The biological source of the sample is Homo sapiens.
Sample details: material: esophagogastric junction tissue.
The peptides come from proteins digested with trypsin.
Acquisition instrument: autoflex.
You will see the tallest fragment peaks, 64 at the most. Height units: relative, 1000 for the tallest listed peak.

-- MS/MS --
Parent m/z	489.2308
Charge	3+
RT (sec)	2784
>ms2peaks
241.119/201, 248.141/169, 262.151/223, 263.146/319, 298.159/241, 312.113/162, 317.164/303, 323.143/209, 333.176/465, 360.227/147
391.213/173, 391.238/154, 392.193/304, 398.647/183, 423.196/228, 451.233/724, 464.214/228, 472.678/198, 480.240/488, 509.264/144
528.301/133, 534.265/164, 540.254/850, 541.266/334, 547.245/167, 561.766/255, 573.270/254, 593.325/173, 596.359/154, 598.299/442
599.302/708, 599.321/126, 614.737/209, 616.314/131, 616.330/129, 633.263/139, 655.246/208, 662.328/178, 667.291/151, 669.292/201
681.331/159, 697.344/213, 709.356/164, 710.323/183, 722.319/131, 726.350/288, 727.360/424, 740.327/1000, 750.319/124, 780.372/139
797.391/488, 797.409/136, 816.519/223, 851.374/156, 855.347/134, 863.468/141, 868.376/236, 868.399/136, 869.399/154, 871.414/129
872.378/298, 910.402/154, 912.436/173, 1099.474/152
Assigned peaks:
ion	m/z
y_2	262.151
y_4	540.254
y_5	669.292
y_6	740.327
y_7	868.399
b_4	451.233
b_5	598.299
b_6	726.350
b_7	797.391
y_3-H2O	391.213
y_3-NH3	392.193
y_6-H2O	722.319
y_7-NH3	851.374
b_7-NH3	780.372
Sequence: AHELFQAEMFSR
Match confidence: 99%
Mods: none; Formula: C65H96N18O19S; Theoretical neutral mass: 1464.6820 Da; Precursor mass error: -7.8 ppm; Intensity explained: 33%; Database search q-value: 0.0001; Protein: Nesprin-1 (SYNE1, Q8NF91); Observed mass: 1464.671 Da; Order taken from the database: A1-L4, M9-F10, S11-R12